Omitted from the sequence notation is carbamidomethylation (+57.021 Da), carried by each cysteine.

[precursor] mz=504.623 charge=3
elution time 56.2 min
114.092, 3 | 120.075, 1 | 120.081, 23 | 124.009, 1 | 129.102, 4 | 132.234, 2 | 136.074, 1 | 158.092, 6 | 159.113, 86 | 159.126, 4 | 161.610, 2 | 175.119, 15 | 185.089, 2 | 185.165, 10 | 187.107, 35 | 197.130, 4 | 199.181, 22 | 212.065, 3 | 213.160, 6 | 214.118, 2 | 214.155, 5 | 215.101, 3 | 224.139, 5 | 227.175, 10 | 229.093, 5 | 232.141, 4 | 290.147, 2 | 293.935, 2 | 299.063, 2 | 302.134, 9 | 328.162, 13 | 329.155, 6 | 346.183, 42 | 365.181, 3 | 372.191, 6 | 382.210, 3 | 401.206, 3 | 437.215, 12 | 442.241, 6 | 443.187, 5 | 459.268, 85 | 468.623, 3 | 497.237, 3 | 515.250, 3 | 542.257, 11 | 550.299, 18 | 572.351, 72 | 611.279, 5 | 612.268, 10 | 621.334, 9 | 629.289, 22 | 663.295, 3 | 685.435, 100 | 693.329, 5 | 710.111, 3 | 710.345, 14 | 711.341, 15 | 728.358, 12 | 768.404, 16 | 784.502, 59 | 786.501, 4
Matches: {"SVDVNNVVLILNGR": "firm"}
Calculated mass: 1510.8467 Da
Protein's organism: Homo sapiens
Neutral mass: 1510.847 Da
Order taken from the database: S1-V2
Peak annotations:
| m/z | ion |
|---|---|
| 175.119 | y1 +R |
| 232.141 | y2 +G |
| 346.183 | y3 +N |
| 459.268 | y4 +L |
| 572.351 | y5 +I |
| 685.435 | y6 +L |
| 784.502 | y7 +V |
| 187.107 | b2 +SV |
| 302.134 | b3 +D |
| 401.206 | b4 +V |
| 515.250 | b5 +N |
| 629.289 | b6 +N |
| 728.358 | b7 +V |
| 158.092 | y1-NH3 |
| 329.155 | y3-NH3 |
| 442.241 | y4-NH3 |
| 497.237 | b5-H2O |
| 611.279 | b6-H2O |
| 612.268 | b6-NH3 |
| 710.345 | b7-H2O |
| 159.113 | a2 |
| 185.165 | internal VL-CO |
| 199.181 | internal LI-CO |
| 213.160 | internal VL |
| 214.118 | internal VN |
| 215.101 | internal VD |
| 227.175 | internal LI |
| 229.093 | internal NN |
| 328.162 | internal VNN |
| 443.187 | internal DVNN |

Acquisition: Material from Homo sapiens was analysed. Precursor fragmentation: HCD.